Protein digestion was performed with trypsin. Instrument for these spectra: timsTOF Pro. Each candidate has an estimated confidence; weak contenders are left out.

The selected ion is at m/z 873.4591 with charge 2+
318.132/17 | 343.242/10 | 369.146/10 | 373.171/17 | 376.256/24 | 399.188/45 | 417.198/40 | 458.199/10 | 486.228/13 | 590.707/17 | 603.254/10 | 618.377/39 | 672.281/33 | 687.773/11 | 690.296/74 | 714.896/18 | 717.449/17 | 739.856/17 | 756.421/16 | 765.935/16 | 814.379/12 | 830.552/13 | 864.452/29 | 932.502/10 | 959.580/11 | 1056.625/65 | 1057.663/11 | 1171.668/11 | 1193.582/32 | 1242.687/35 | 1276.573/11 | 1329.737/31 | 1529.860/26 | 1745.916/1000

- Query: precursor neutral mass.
  With 1.00728 as the proton mass, (m/z − 1.00728) × 2 = 1744.904 Da.

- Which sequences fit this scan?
  - SETVSADPEIVELTKK (99%)

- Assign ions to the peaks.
  b3	318.132
int VSAD	373.171
y3	376.256
b4-18	399.188
b4	417.198
b5-18	486.228
y5	618.377
b7-18	672.281
b7	690.296
y13^2+	714.896
y6	717.449
y14-18^2+	756.421
precursor-18^2+	864.452
y8	959.580
y9	1056.625
y10	1171.668
y11	1242.687
y12	1329.737
y14	1529.860
precursor	1745.916

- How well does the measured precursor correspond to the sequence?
  Expected m/z 873.4620; deviation -3.3 ppm.

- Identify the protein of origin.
  Peptidoglycan-binding protein (BKM63_12800, A0A1J7BRU3), residues 328 to 343; the same sequence is also encoded elsewhere (other genes: 1).

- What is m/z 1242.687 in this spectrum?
  m/z 1242.687 is y11: the last 11 residues (ADPEIVELTKK), charge 1+.

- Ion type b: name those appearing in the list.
  b3, b4 and b7.